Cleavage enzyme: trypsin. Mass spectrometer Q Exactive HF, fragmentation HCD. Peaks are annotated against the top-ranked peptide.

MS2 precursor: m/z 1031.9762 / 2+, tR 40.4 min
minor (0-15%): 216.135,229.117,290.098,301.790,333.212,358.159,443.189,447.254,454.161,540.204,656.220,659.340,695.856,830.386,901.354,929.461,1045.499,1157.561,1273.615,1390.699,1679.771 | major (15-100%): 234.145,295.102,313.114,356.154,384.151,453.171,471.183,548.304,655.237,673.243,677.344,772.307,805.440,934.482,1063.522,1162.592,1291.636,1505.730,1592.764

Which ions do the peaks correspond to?
y2 234.145 | y3 333.212 | y4 447.254 | y5 548.304 | y6 677.344 | y7 805.440 | y8 934.482 | y9 1063.522 | y10 1162.592 | y11 1291.636 | y12 1390.699 | y12++ 695.856 | y13 1505.730 | y14 1592.764 | b3 313.114 | b4 384.151 | b5 471.183 | b7 673.243 | b8 772.307 | b9 901.354 | y2-H2O 216.135 | y6-H2O 659.340 | y11-H2O 1273.615 | b3-H2O 295.102 | b5-H2O 453.171 | b5-NH3 454.161 | b6-H2O 540.204 | b7-H2O 655.237 | b7-NH3 656.220 | a4 356.154 | a5 443.189 | internal VE 229.117 | internal SSD 290.098 | internal EVE 358.159

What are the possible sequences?
1) [Gln->pyro-Glu]-QSNASSDVEVEEKETNVSK (0.99)

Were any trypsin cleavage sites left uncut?
The chain stayed uncut after K13, which makes 1.

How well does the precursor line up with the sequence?
The m/z should be 1031.9742 in theory, so the error is +1.9 ppm.

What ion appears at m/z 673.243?
You are looking at b7 at m/z 673.243, which corresponds to the first 7 residues (QSNASSD), charge 1+.

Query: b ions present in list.
b3, b4, b5, b7, b8 and b9.